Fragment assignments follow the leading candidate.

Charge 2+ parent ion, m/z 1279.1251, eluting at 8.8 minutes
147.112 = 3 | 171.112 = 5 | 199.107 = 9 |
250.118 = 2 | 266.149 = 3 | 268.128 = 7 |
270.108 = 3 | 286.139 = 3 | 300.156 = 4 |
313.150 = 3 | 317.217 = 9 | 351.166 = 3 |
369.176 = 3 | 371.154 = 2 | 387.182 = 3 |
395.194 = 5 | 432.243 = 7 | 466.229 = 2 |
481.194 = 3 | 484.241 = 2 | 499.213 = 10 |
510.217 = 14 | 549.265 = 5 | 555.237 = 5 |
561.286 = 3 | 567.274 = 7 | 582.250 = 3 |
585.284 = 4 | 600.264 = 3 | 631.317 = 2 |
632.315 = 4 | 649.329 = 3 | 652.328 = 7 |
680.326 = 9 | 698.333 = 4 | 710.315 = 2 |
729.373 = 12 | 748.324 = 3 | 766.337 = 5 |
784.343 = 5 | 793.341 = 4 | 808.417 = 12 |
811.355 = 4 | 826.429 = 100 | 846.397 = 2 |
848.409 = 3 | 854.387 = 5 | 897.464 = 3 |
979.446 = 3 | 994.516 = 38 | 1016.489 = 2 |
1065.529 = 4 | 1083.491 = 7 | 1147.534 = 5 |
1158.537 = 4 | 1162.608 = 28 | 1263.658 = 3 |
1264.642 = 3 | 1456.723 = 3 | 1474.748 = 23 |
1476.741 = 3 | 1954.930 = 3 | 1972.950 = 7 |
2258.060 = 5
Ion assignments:
147.112: y1
171.112: a2
199.107: b2
266.149: int PAP
268.128: int TPS-H2O
270.108: int PGD
286.139: int TPS
300.156: b3
313.150: int PNT
317.217: y3
371.154: int TPGD
395.194: int PPAE
432.243: y4
466.229: b5-H2O
484.241: b5
499.213: int PGDTQ
510.217: int PPAED
555.237: int PSTPGD
561.286: y5
567.274: b6-H2O
585.284: b6
729.373: y7
808.417: y8-H2O
826.429: y8
854.387: b9
897.464: y9
994.516: y10
1083.491: b11
1162.608: y12
1263.658: y13
1456.723: y15-H2O
1474.748: y15
1954.930: y20-H2O
1972.950: y20
Likeliest peptide: TPTPSTPGDTQPNTPAPAPPAEDGIK (confidence 99%)
Chemical formula: C110H173N29O41 | Calculated monoisotopic mass: 2556.2344 Da | Matched intensity: 76% | Order not fixed by the main ion series: T1-P2, P4-S5, P7-D9, T10-Q11, P12-N13, P15-A16, P20-A21, G24-I25

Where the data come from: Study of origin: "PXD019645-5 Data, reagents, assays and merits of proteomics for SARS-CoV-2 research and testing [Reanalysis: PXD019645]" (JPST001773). Proteolysis was carried out with trypsin. Instrument for these spectra: Orbitrap Fusion Lumos.